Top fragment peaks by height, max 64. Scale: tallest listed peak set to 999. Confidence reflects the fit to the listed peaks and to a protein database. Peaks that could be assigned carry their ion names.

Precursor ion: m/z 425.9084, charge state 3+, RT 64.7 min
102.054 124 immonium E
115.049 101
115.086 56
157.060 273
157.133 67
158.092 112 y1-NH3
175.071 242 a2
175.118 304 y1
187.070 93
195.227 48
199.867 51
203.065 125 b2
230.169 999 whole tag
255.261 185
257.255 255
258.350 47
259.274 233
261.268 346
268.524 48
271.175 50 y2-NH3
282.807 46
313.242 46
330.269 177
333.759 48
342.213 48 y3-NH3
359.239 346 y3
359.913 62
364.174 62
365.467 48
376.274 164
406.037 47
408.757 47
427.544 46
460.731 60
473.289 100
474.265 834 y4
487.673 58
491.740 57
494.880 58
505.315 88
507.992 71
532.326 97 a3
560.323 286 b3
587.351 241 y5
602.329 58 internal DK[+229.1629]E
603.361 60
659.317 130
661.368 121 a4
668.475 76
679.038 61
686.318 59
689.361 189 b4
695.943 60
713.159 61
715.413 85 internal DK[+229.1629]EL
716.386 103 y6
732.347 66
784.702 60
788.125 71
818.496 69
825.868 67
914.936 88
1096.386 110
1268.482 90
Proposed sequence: SDK[+229.1629]ELDAIR
Confidence: possible
Could also be: SDK[+229.1629]ELDALR (possible)

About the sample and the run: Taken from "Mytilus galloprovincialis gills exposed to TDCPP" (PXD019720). Organism: Mytilus galloprovincialis. Conditions of this sample: run type: fraction series; material: gills; mixed conditions: control, solvent control (acetone) and TDCPP 10 µg/L at 7 and 28 days; extract: high pH reversed-phase peptide fraction; fraction: fraction 1. The peptides result from digestion with trypsin. The spectra were recorded on LTQ Orbitrap Elite.